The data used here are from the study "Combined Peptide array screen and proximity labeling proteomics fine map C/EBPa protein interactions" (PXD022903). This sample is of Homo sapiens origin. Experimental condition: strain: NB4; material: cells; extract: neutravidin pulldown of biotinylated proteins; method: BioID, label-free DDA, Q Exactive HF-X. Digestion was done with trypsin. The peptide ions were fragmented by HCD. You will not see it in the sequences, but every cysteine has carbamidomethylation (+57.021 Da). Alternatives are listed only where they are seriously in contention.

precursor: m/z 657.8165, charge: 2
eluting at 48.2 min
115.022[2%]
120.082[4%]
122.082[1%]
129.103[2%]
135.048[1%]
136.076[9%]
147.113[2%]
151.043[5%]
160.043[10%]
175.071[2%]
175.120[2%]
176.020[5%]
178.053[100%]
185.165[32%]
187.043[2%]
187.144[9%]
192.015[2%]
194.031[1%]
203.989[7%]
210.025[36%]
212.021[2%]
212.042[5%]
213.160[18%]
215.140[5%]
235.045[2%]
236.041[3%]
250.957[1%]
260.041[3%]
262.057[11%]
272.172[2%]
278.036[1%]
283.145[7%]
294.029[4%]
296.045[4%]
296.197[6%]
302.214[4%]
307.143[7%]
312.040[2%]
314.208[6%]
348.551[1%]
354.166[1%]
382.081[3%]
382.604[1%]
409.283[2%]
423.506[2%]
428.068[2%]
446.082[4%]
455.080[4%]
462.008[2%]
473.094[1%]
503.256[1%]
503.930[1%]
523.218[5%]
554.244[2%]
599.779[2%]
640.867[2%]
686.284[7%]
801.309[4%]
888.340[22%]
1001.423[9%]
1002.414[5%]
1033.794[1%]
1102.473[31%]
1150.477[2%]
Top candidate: VITISDYSECK
Posterior probability: 99%
Chemical formula: C56H91N13O21S | Error: +0.9 ppm | Intensity explained: 36% | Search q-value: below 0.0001 | Protein match: Myeloid cell nuclear differentiation antigen (MNDA, P41218) | Protein positions: 265-275 | Organism: Homo sapiens | Observed mass: 1313.618 Da
Fragment assignments:
115.022[2%] unassigned
120.082[4%] unassigned
122.082[1%] unassigned
129.103[2%] y1-H2O
135.048[1%] unassigned
136.076[9%] immonium Y
147.113[2%] y1
151.043[5%] unassigned
160.043[10%] unassigned
175.071[2%] unassigned
175.120[2%] unassigned
176.020[5%] unassigned
178.053[100%] unassigned
185.165[32%] a2
187.043[2%] unassigned
187.144[9%] unassigned
192.015[2%] unassigned
194.031[1%] unassigned
203.989[7%] unassigned
210.025[36%] unassigned
212.021[2%] unassigned
212.042[5%] unassigned
213.160[18%] b2
215.140[5%] unassigned
235.045[2%] unassigned
236.041[3%] unassigned
250.957[1%] unassigned
260.041[3%] unassigned
262.057[11%] unassigned
272.172[2%] unassigned
278.036[1%] unassigned
283.145[7%] unassigned
294.029[4%] unassigned
296.045[4%] unassigned
296.197[6%] b3-H2O
302.214[4%] unassigned
307.143[7%] y2
312.040[2%] unassigned
314.208[6%] b3
348.551[1%] unassigned
354.166[1%] unassigned
382.081[3%] unassigned
382.604[1%] unassigned
409.283[2%] b4-H2O
423.506[2%] unassigned
428.068[2%] unassigned
446.082[4%] unassigned
455.080[4%] unassigned
462.008[2%] unassigned
473.094[1%] unassigned
503.256[1%] unassigned
503.930[1%] unassigned
523.218[5%] y4
554.244[2%] unassigned
599.779[2%] unassigned
640.867[2%] unassigned
686.284[7%] y5
801.309[4%] y6
888.340[22%] y7
1001.423[9%] y8
1002.414[5%] unassigned
1033.794[1%] unassigned
1102.473[31%] y9
1150.477[2%] unassigned